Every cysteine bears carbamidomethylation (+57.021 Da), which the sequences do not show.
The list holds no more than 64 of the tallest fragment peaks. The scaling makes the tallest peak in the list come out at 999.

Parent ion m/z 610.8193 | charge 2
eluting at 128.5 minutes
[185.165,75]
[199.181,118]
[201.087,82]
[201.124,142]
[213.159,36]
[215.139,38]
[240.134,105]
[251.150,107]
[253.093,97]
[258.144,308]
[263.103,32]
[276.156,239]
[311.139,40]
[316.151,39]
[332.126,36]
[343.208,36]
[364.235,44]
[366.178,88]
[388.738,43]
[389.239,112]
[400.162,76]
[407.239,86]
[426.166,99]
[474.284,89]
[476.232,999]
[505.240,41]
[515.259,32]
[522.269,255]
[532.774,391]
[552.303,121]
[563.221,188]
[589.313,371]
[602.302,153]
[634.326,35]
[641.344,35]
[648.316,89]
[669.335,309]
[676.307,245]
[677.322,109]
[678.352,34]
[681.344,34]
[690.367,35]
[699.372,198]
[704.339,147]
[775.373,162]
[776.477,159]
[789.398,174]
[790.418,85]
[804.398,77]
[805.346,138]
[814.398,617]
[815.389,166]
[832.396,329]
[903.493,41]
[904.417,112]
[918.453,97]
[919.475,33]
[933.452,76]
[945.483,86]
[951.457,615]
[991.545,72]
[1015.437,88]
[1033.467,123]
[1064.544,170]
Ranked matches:
#1 [Carbamyl]-ILHDFYIEK	99%
Modifications: carbamylation on the N-terminus; Molecular formula: C58H85N13O16; Calculated mass: 1219.6237 Da; Matched intensity: 62%; Protein match: RNA polymerase II-associated protein 3 (RPAP3, Q9H6T3); Observed mass: 1219.624 Da
What each peak is: y7^2 476.23, y6 814.40, y7 951.46, y8^2 532.77, b6 832.40, b5 669.34, y2-H2O 258.14, b4 522.27, y2 276.16, y5 699.37, HDFY internal 563.22, y8 1064.54, p-NH3^2 602.30, y4 552.30, y3 389.24, LH internal 251.15, DFY internal 426.17, HD internal 253.09, LHD internal 366.18, b3 407.24, b7 945.48, y7-H2O 933.45, HDF internal 400.16, FY internal 311.14, a5 641.34, DF internal 263.10

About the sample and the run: Species: Homo sapiens. Sample details: run type: fraction series; material: cell lysate tryptic digest; method: 2D SCX-RP UHPLC-MS/MS, long gradients; fraction: SCX 20 mM salt step. Protein cleavage by trypsin. Precursor fragmentation: HCD.